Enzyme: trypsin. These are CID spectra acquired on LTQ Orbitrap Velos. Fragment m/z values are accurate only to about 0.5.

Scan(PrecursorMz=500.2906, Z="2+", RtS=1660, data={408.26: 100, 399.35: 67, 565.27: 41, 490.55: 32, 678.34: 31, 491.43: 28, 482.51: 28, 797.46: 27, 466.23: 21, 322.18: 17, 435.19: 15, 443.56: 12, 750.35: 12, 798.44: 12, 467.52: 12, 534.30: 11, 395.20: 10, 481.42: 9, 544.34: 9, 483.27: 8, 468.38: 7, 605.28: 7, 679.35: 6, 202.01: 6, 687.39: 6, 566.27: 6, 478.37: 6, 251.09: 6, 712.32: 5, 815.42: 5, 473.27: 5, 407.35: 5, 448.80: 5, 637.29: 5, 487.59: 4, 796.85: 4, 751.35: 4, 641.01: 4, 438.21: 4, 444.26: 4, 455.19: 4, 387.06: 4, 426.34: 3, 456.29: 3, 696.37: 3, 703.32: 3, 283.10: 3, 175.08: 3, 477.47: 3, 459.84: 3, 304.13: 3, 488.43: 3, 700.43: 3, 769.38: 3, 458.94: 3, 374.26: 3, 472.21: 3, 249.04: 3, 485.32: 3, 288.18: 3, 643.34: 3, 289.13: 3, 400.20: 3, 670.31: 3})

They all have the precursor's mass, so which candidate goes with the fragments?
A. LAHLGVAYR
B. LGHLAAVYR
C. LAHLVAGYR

Result: C, LAHLVAGYR. Matched b and y ions by option: 9 for A, 2 for B and 13 for C.

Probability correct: 0.99
Peak identities:
mz,ion
175.08,y1
304.13,b3-H2O
322.18,b3
395.20,y3
408.26,y7 2+
435.19,b4
466.23,y4
534.30,b5
565.27,y5
566.27,y5 M+1
605.28,b6
678.34,y6
679.35,y6 M+1
797.46,a8 or y7-H2O
815.42,y7